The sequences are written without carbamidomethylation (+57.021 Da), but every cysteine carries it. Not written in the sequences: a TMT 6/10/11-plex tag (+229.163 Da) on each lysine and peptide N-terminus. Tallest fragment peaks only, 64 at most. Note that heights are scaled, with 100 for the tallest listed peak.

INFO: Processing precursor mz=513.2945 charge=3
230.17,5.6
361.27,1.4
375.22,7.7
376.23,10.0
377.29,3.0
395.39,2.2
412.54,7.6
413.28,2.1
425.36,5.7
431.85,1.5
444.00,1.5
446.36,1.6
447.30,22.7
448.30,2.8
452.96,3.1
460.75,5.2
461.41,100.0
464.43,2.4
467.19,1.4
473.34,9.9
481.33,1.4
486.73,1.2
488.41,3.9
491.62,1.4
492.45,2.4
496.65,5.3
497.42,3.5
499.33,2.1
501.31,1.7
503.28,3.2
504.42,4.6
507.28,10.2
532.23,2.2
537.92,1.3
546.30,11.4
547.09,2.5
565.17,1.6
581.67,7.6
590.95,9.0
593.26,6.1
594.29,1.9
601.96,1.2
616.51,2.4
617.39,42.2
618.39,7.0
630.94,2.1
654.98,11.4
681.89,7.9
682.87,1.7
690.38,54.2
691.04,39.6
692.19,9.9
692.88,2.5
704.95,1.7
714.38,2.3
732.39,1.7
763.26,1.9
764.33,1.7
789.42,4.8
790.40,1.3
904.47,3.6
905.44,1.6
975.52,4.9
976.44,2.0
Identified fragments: {"b4^2": 375.22, "y1": 376.23, "y2": 447.30, "y2+i": 448.30, "b6^2": 461.41, "y7^2": 473.34, "b7^2": 496.65, "precursor-H2O^3": 507.28, "y3": 546.30, "b3": 593.26, "b3+i": 594.29, "y4": 617.39, "y4+i": 618.39, "y5-H2O": 714.38, "y6": 789.42, "y6+i": 790.40}
Peptide matches:
  FSERGDAVAK [0.99]
Modified residues: only the fixed ones | Formula: C62[13C]8H114N16[15N]2O20 | Theoretical neutral mass: 1536.8666 Da | Matched intensity: 50% | Measured neutral mass: 1536.862 Da | Residues the ladder does not order: F1-E3, G5-D6

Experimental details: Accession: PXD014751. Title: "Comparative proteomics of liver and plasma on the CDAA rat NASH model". The sample was taken from Rattus norvegicus. The sample: strain: Han Wistar (RjHan:WI); time: 12 weeks on diet; diet: CDAA and CSAA animals mixed in one TMT plex. Cleavage enzyme: trypsin. Acquisition details: instrument Orbitrap Fusion Lumos, fragmentation CID. Fragment masses are of low resolution, good to about 0.5 m/z.